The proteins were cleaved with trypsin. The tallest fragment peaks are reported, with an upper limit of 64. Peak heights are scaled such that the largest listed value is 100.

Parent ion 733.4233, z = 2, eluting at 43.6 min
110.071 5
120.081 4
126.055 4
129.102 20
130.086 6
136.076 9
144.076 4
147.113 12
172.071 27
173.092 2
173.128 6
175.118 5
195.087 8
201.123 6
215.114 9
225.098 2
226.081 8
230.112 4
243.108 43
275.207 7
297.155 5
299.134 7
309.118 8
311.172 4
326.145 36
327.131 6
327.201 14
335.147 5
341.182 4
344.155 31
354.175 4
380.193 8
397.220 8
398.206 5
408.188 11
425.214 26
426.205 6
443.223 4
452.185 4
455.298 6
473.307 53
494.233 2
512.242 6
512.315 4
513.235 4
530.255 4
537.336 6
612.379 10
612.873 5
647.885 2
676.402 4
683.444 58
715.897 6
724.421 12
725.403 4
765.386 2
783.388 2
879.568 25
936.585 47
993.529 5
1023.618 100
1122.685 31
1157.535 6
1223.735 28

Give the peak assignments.
1023.618,y10
683.444,y6
473.307,y4
936.585,y9
243.108,b3
326.145,b4-H2O
1122.685,y11
344.155,b4
1223.735,y12
172.071,b2
425.214,b5-H2O
879.568,y8
129.102,y1-H2O
327.201,int(PTK)
147.113,y1
724.421,prec-H2O^2+
215.114,a3
226.081,b3-NH3
275.207,y2
537.336,int(PLPTK)
130.086,y1-NH3
455.298,y4-H2O
201.123,int(TV)
173.128,int(TV-CO)
327.131,b4-NH3
512.242,b6-H2O
993.529,b11
443.223,b5
341.182,int(VSGP)
230.112,int(GAT)
144.076,a2
530.255,b6
512.315,y10^2+
676.402,y14^2+
173.092,int(AT)
647.885,y13^2+
765.386,b9-H2O
225.098,b3-H2O

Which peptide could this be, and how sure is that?
NGATVSGPVPLPTKK (0.99)

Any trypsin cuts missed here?
The count is 1, after K14.

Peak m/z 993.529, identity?
What appears at m/z 993.529 is b11, namely the first 11 residues (NGATVSGPVPL), charge 1+.

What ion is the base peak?
m/z 1023.618 represents y10, namely the last 10 residues (SGPVPLPTKK), charge 1+.